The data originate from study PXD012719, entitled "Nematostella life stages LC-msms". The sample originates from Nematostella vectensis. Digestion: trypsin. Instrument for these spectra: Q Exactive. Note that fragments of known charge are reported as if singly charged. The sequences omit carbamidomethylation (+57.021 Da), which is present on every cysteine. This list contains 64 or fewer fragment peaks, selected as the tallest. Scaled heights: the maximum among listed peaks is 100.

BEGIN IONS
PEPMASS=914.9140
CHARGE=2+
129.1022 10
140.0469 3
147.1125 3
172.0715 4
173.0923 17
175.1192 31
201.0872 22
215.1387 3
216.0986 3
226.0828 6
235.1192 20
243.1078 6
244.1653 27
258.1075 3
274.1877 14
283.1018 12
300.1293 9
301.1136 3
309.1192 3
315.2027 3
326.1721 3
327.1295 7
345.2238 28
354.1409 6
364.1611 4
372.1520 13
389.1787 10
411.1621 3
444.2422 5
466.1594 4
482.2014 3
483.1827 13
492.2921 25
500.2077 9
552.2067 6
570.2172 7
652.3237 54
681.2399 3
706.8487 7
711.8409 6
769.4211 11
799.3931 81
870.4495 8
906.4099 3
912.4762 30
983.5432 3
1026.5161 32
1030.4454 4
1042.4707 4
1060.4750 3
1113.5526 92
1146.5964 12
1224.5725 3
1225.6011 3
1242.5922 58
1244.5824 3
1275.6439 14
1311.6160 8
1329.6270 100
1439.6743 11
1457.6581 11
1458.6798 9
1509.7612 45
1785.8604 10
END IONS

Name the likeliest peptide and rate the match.
AEGNQSESNLFCFAVR 99%

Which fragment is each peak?
175.1192: y1
274.1877: y2
345.2238: y3
492.2921: y4
652.3237: y5
799.3931: y6
912.4762: y7
1026.5161: y8
1113.5526: y9
1242.5922: y10
1329.6270: y11
201.0872: b2
258.1075: b3
372.1520: b4
500.2077: b5
1030.4454: b10
1224.5725: y10-H2O
1311.6160: y11-H2O
1439.6743: y12-H2O
354.1409: b4-H2O
482.2014: b5-H2O
483.1827: b5-NH3
570.2172: b6-NH3
173.0923: a2
906.4099: p-NH3++
172.0715: int(GN)
216.0986: int(QS)
243.1078: int(NQ)
283.1018: int(EGN-H2O)
300.1293: int(GNQ)
301.1136: int(EGN)

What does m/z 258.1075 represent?
m/z: 258.1075 | Ion: b3 | Description: the first 3 residues (AEG), charge 1+

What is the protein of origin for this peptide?
Clathrin heavy chain (NEMVEDRAFT_v1g163153, A7RVC0), residues 206 to 221.

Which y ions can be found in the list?
y1, y2, y3, y4, y5, y6, y7, y8, y9, y10 and y11.